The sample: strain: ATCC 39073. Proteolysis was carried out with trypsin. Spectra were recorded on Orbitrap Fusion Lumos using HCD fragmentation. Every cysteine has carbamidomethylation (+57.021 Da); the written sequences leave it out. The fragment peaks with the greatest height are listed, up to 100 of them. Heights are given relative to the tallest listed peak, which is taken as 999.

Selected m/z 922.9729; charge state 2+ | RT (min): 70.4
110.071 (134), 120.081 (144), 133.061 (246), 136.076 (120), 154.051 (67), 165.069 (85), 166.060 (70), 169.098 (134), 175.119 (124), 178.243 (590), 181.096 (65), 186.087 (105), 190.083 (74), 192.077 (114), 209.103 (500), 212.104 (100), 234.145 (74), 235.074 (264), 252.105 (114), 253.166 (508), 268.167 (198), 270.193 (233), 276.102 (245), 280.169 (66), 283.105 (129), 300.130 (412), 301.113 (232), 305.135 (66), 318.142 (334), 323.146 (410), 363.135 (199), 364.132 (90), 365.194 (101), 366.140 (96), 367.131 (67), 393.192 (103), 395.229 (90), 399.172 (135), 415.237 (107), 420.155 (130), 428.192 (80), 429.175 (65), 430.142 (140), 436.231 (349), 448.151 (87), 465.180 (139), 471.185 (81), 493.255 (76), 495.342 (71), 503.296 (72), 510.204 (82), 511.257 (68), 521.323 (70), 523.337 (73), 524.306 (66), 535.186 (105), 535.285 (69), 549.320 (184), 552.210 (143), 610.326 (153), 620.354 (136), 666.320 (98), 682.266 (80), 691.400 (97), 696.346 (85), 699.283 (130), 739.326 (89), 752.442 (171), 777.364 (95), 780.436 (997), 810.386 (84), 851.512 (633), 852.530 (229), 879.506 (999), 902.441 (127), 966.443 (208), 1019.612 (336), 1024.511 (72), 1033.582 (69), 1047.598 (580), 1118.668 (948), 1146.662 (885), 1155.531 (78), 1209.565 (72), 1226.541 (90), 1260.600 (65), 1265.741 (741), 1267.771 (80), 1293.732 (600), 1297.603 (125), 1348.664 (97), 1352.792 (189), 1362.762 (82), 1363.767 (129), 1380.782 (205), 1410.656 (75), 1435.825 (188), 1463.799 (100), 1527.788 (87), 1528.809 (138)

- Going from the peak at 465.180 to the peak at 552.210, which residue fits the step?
  The spacing of 87.030 matches serine (S), whose residue mass is 87.032.

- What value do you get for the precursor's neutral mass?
  Mass (neutral) 1843.931 Da, computed as (m/z − 1.00728) × 2.

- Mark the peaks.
  120.081,immonium F
133.061,y1
190.083,y2
253.166,b2-NH3
268.167,VPA internal
270.193,b2
300.130,y3-H2O
301.113,y3-NH3
318.142,y3
363.135,SM[Oxidation]Q internal
415.237,PAVF internal
420.155,SM[Oxidation]QG internal
448.151,y4-NH3
465.180,y4
495.342,a5
510.204,FSM[Oxidation]Q internal
523.337,b5
524.306,b11++
535.186,y5-NH3
552.210,y5
699.283,y6
752.442,a8
780.436,b8
851.512,a9
879.506,b9
902.441,y9-CH4SO
966.443,y9
1047.598,b11
1118.668,a12
1146.662,b12
1265.741,a13
1293.732,b13
1362.762,b14-H2O
1363.767,b14-H2O isotope
1380.782,b14
1463.799,b15-CH4SO
1527.788,b15

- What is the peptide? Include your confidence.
  - LRPGVAGEVPAVFSM[Oxidation]QGN, probability 0.99